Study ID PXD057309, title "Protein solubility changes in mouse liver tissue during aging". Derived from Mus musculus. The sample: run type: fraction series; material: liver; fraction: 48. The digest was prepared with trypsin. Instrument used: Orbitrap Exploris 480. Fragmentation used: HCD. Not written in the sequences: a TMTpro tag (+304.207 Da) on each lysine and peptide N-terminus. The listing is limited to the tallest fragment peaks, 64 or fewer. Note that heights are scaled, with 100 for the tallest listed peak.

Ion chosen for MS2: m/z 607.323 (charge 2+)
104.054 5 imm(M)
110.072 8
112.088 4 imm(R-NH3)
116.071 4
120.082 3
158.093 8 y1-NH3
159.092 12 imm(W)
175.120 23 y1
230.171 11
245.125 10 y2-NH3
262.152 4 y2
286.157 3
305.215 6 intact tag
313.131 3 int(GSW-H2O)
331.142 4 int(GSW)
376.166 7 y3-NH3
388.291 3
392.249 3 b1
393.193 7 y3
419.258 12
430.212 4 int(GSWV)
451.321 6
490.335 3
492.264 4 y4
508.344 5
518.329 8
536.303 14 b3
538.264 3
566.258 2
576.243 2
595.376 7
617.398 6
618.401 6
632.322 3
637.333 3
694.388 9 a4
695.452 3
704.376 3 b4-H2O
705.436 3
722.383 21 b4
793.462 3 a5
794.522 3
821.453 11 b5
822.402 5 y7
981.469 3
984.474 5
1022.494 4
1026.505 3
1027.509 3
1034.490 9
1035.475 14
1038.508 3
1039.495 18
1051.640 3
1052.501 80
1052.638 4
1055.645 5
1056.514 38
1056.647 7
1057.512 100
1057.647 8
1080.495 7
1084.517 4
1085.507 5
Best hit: SGSWVMSR
Chance of being right: 99%
PTMs: only the fixed ones
Calculated mass: 1212.6246 Da
Share of listed intensity explained: 28%
Cleavages seen: 6 of 7
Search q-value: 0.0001
From protein: Flavin-containing monooxygenase 3 (Fmo3, P97501)
Precursor neutral mass: 1212.631 Da
Residues the ladder does not order: G2-S3